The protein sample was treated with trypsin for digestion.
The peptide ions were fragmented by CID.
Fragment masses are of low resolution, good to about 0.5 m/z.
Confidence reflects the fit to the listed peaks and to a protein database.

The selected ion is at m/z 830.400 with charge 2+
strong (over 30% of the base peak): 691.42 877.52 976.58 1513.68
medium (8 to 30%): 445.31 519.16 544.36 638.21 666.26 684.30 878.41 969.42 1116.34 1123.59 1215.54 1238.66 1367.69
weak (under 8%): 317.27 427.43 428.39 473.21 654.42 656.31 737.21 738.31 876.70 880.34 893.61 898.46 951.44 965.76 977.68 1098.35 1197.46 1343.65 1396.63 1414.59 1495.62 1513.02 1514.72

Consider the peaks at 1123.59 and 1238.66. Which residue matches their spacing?
Gap of 115.07 observed, consistent with residue mass 115.03 for aspartate (D).

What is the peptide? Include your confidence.
EYEDFVDAFVQAVK [near certain, 99%]

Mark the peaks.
[(317.27, "y3"), (427.43, "y4-H2O"), (445.31, "y4"), (519.16, "b4-H2O"), (544.36, "y5"), (656.31, "a5"), (666.26, "b5-H2O"), (684.30, "b5"), (691.42, "y6"), (877.52, "y8"), (878.41, "y8 13C"), (880.34, "b7-H2O"), (898.46, "b7"), (951.44, "b8-H2O"), (969.42, "b8"), (976.58, "y9"), (977.68, "y9 13C"), (1098.35, "b9-H2O"), (1116.34, "b9"), (1123.59, "y10"), (1197.46, "b10-H2O"), (1215.54, "b10"), (1238.66, "y11"), (1343.65, "b11"), (1367.69, "y12"), (1396.63, "b12-H2O"), (1414.59, "b12"), (1495.62, "b13-H2O"), (1513.68, "b13"), (1514.72, "b13 13C")]

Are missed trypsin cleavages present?
Zero missed sites.

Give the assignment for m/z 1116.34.
The m/z 1116.34 peak is b9, meaning the first 9 residues (EYEDFVDAF), charge 1+.